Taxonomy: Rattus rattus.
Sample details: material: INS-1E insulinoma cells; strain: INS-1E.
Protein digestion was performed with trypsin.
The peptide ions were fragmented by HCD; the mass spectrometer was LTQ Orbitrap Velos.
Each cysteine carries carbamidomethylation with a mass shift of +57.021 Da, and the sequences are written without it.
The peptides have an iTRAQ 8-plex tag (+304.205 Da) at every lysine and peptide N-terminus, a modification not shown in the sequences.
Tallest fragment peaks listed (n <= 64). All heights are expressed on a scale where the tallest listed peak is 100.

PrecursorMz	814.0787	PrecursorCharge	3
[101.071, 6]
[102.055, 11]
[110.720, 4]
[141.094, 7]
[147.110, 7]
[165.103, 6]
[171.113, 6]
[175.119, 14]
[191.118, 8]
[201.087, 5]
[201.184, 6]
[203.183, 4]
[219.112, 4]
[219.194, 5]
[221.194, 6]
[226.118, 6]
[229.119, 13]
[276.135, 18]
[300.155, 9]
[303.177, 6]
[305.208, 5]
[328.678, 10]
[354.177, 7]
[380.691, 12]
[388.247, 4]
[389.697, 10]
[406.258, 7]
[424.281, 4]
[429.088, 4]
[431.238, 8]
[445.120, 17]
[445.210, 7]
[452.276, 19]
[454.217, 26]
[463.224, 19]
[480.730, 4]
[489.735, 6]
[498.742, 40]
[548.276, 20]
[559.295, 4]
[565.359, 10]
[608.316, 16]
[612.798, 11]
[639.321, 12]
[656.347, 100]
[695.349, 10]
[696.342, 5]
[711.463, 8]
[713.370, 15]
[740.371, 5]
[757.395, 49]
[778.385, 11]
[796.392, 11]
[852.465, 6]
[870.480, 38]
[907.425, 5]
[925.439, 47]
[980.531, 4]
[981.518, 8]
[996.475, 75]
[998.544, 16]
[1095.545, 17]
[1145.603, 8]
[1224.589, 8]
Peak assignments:
175.119,y1 +R
303.177,y2 +Q
431.238,y3 +Q
559.295,y4 +Q
656.347,y5 +P
328.678,y5^2+
757.395,y6 +T
870.480,y7 +L
998.544,y8 +Q
1145.603,y9 +F
406.258,b1 +T
608.316,b3 +SD
695.349,b4 +S
796.392,b5 +T
925.439,b6 +E
996.475,b7 +A
1095.545,b8 +V
1224.589,b9 +E
639.321,y5-NH3
740.371,y6-NH3
852.465,y7-H2O
980.531,y8-H2O
981.518,y8-NH3
778.385,b5-H2O
907.425,b6-H2O
171.113,AV internal
191.118,AF-CO internal
201.087,EA internal
219.112,AF internal
226.118,PQ internal
229.119,VE internal
276.135,FQ internal
300.155,EAV internal
354.177,PQQ internal
101.071,Imm-Q
102.055,Imm-E
305.208,cleaved tag
696.342,b4 13C
Best hit: TSDSTEAVEAFQLTPQQQR (confident, 99%)
Elemental formula: C96[13C]7H166N29[15N]O38
Calculated monoisotopic mass: 2439.2185 Da
Mass error: -1.7 ppm
Explained intensity: 68%
Cleavages seen: 17 of 18
Protein match: E3 ubiquitin-protein ligase UHRF (Uhrf2, A0ABK0LZ93)
Location: 682-700
Residues whose order the peaks leave open: S2-D3